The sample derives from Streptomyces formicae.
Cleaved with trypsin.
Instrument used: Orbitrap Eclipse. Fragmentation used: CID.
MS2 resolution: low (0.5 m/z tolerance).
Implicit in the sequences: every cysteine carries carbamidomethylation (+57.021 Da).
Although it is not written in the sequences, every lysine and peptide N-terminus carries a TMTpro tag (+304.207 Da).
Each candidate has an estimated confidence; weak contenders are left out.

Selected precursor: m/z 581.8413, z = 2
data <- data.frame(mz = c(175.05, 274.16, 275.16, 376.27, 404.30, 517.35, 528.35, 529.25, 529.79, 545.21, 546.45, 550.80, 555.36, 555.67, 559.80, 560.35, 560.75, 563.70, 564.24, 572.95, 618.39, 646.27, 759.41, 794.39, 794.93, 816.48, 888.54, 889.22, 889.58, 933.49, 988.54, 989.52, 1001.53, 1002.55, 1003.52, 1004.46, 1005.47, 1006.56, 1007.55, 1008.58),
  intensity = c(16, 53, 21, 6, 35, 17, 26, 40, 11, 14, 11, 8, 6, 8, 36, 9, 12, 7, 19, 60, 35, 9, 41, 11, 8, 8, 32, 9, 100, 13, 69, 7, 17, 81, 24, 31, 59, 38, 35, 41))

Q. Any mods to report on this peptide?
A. Modifications to report: none.

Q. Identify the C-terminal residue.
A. Arginine, R.

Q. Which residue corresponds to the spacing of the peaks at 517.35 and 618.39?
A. The gap is 101.04, which matches threonine (T), residue mass 101.05.

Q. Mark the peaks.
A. y1 175.05, a1 376.27, b1 404.30, b2 517.35, y5 545.21, precursor-H2O(2+) 572.95, b3 618.39, y6 646.27, y7 759.41, b5 816.48, b7 988.54, b7 M+1 989.52

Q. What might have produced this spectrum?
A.
* VLTPTGDR (99%)

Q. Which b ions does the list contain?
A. b1, b2, b3, b5 and b7.